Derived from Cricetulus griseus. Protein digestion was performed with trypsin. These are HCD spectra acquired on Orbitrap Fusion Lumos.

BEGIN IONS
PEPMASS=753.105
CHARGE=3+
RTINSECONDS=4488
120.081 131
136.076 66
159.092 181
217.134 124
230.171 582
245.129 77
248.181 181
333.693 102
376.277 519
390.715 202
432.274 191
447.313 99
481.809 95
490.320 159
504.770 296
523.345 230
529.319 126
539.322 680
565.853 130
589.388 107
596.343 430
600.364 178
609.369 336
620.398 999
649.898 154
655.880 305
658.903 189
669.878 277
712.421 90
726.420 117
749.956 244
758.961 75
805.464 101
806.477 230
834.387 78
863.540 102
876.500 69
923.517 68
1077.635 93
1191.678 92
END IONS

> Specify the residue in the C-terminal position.
That is lysine (K).

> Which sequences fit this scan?
[+229.1629]-FK[+229.1629]EVN[+0.9840]NFLWPFK[+229.1629]
Certainty: 98%

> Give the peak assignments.
120.081 -> imm F; 159.092 -> imm W; 217.134 -> PF-CO internal; 230.171 -> intact tag; 245.129 -> PF internal; 376.277 -> y1+; 432.274 -> b3++; 481.809 -> b4++; 523.345 -> y2+; 539.322 -> b5++; 596.343 -> b6++; 620.398 -> y3+; 669.878 -> b7++; 726.420 -> b8++; 806.477 -> y4+; 863.540 -> b3+; 1077.635 -> b5+; 1191.678 -> b6+

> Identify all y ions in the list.
y1, y2, y3 and y4.

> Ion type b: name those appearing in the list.
b3, b4, b5, b6, b7 and b8.

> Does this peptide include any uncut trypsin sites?
1, C-terminal to K2.